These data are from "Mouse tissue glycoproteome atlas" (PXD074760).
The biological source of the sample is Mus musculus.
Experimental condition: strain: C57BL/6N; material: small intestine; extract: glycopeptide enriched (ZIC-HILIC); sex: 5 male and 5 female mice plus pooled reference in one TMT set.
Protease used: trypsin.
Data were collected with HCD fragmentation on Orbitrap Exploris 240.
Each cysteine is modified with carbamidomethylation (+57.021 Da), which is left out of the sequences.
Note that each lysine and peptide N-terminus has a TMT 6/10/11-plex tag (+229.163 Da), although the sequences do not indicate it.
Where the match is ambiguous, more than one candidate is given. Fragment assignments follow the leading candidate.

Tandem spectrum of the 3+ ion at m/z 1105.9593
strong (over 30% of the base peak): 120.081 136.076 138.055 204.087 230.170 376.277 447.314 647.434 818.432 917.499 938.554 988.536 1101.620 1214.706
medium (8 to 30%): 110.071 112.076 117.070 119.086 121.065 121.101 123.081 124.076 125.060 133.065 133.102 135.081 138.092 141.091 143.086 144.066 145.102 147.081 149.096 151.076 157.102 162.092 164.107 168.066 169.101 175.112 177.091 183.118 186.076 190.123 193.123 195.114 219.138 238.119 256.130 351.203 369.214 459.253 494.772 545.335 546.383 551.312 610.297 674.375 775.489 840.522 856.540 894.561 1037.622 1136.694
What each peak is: b9 1101.620 | b10 1214.706 | b8 988.536 | y2 447.314 | imm. F 120.081 | y1 376.277 | y6 938.554 | b7 917.499 | intact tag 230.170 | b6 818.432 | y4 647.434 | imm. Y 136.076 | y3 546.383 | int. PGT-H2O 238.119 | y5 775.489 | y7 1037.622 | int. PGT 256.130 | b4 674.375 | y8 1136.694 | int. LPGT 369.214 | b3 545.335
Candidate sequences:
1. AIMESGVALLPGTIFSFSEVVYQTVAK (99%)
Share of listed intensity explained: 52%
Backbone bonds with an ion: 15 of 26
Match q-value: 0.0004
Protein: Carboxylic ester hydrolase (Ces2g, E9PV38)
Protein positions: 251-277
Residues the ladder does not order: A1-M3, S5-G6, P11-E19